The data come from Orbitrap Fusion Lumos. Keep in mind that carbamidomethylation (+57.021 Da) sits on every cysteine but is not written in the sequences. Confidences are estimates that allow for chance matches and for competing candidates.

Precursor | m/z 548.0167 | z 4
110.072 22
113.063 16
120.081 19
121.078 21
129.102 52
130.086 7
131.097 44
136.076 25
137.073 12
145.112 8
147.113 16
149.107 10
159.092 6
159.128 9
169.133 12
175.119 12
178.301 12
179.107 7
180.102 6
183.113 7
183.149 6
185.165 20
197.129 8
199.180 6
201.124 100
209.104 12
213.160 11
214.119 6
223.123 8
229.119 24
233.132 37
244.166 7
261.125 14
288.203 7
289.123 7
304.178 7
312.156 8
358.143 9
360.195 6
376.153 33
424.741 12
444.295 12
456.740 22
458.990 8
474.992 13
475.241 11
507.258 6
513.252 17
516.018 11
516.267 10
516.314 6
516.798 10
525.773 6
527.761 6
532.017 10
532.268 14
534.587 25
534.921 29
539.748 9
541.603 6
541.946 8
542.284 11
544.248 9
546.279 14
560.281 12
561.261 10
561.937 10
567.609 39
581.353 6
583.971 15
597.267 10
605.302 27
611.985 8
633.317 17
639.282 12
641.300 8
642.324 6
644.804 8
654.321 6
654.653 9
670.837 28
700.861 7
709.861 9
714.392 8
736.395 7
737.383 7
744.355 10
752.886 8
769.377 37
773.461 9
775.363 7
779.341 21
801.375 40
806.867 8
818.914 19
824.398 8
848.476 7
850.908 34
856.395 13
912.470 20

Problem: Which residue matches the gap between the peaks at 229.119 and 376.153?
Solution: Between the peaks lies a gap of 147.034, matching methionine (M) with oxidation, for which the residue mass is 147.035.

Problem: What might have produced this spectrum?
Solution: {"DLM[Oxidation]IVNM[Oxidation]GPHHPSM[Oxidation]HGVLR": "near certain, 99%"}

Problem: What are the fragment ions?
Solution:
201.124,a2
801.375,y14(2+)
567.609,y15(3+)
769.377,y14-CH4SO(2+)
850.908,y15(2+)
376.153,b3
534.921,y14(3+) 13C
670.837,y12(2+)
605.302,y16(3+)
534.587,y14(3+)
229.119,b2
456.740,y8(2+)
110.072,imm H
912.470,y8
818.914,y15-CH4SO(2+)
633.317,y11-H2O(2+)
532.268,parent-CH4SO(4+) 13C
444.295,y4
175.119,y1
424.741,y8-CH4SO(2+)
532.017,parent-CH4SO(4+)
744.355,y13(2+)
516.267,y9-H2O(2+)
654.653,y17(3+) 13C
358.143,b3-H2O
312.156,b3-CH4SO
288.203,y2
848.476,y8-CH4SO
581.353,y5
642.324,y11(2+)
654.321,y17(3+)
360.195,internal-M[Oxidation]IV

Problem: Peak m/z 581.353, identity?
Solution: The ion y5 gives the peak at m/z 581.353; it corresponds to the last 5 residues (HGVLR), charge 1+.

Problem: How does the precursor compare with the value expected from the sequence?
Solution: The expected m/z is 548.0158, making the error +1.7 ppm.

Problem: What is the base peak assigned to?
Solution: The m/z 201.124 peak is a2, meaning the first 2 residues (DL), charge 1+, minus CO.

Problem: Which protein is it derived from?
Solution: NAD(P)H-quinone oxidoreductase subunit H, chloroplastic (ndhH, P56753), residues 9 to 27.